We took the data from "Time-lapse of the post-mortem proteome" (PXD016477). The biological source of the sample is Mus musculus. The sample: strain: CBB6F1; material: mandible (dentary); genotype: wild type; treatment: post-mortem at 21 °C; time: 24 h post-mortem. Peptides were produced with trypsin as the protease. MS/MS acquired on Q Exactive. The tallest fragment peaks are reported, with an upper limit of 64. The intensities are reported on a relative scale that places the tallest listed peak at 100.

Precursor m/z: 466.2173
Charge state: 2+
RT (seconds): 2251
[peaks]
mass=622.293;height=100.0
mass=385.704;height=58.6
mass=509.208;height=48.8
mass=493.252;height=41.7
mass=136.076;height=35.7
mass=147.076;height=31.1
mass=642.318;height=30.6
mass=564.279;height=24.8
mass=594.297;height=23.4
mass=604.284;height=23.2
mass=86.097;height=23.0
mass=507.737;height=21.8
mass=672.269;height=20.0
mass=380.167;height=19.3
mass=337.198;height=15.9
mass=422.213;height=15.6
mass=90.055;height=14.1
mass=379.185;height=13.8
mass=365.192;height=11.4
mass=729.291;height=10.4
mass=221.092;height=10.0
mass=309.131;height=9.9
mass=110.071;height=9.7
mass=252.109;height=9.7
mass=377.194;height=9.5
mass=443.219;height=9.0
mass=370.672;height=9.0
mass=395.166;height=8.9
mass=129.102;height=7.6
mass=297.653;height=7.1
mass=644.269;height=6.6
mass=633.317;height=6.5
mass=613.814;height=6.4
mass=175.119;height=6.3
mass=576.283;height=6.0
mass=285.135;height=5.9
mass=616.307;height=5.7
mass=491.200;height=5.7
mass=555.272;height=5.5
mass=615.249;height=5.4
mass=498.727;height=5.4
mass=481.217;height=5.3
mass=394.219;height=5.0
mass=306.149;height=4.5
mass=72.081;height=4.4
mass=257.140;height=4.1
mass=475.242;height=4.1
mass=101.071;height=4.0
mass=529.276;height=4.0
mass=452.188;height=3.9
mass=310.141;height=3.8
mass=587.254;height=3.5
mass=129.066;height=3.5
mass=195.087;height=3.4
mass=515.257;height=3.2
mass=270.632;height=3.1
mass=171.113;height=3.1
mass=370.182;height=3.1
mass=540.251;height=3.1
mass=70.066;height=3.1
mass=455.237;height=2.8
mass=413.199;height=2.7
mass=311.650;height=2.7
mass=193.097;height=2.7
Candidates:
1. IGGHGAEYGA | high
Modifications: none; Molecular formula: C40H58N12O14; Theoretical neutral mass: 930.4195 Da; Bonds covered: 7 of 9; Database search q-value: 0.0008; Measured neutral mass: 930.420 Da; Peptide ends: one end was not made by the enzyme
Fragment ions: 622.293: b7, 493.252: b6, 136.076: Imm-Y, 147.076: y2, 594.297: a7, 604.284: b7-H2O, 86.097: Imm-L/I, 337.198: a4, 422.213: b5, 90.055: y1, 365.192: b4, 309.131: internal GGHG, 110.071: Imm-H, 252.109: internal GGH, 395.166: internal HGAE, 394.219: a5, 475.242: b6-H2O, 310.141: y3, 129.066: y2-H2O, 171.113: b2, 311.650: b7++